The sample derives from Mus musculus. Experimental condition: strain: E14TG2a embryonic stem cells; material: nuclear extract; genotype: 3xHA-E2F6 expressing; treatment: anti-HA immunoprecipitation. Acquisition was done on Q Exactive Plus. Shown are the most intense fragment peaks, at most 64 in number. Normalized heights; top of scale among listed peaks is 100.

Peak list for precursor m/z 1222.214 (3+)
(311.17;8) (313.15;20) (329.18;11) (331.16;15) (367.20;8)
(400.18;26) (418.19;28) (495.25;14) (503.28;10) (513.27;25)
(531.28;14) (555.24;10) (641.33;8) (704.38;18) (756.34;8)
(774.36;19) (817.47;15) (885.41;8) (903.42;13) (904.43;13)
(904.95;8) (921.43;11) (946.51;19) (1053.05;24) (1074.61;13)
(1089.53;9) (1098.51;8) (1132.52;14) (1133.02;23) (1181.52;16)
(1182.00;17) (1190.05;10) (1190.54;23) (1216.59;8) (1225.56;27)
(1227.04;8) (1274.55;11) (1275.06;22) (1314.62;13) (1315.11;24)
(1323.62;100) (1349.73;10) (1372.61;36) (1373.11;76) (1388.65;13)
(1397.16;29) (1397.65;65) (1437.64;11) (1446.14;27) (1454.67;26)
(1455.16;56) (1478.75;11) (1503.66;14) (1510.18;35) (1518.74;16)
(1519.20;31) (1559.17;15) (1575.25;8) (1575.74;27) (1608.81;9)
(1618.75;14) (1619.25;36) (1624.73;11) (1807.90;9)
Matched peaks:
704.38 y5
817.47 y6 +L
946.51 y7 +E
1074.61 y8 +K
1349.73 y10 +FQ
1807.90 y14
1181.52 y18 2+
1274.55 y20 2+ +AD
1372.61 y22 2+ +PV
1446.14 y23 2+ +F
1503.66 y24 2+ +D
331.16 b3 +TTQ
418.19 b4 +S
531.28 b5 +L
774.36 b7 +QD
921.43 b8 +F
1132.52 y18-H3PO4 2+
1190.05 y19-H3PO4 2+
1225.56 y20-H3PO4 2+
1323.62 y22-H3PO4 2+
1397.16 y23-H3PO4 2+
1437.64 y23-NH3 2+
1454.67 y24-H3PO4 2+
1559.17 y25-NH3 2+
1575.25 y26-H3PO4 2+
1618.75 y27-H3PO4 2+
313.15 b3-H2O
400.18 b4-H2O
513.27 b5-H2O
641.33 b6-H2O
756.34 b7-H2O
903.42 b8-H2O
503.28 a5
311.17 internal QSL-H2O
329.18 internal QSL
904.43 b8-H2O isotope
1133.02 y18-H3PO4 2+ isotope
1182.00 y18 2+ isotope
1190.54 y19-H3PO4 2+ isotope
1275.06 y20 2+ isotope
1373.11 y22 2+ isotope
1397.65 y23-H3PO4 2+ isotope
1455.16 y24-H3PO4 2+ isotope
1575.74 y26-H3PO4 2+ isotope
1619.25 y27-H3PO4 2+ isotope
Best match: TTQSLQDFPVADS(ph)EEEAEEEFQKELSQWRK
Conf.: confident
Chemical formula: C155H235N40O61P; Monoisotopic mass: 3663.6254 Da; Share of listed intensity explained: 79%; Backbone bonds with an ion: 14 of 29; Protein: Tuftelin-interacting protein 11 (Tfip11, Q9ERA6); Residues: 199-228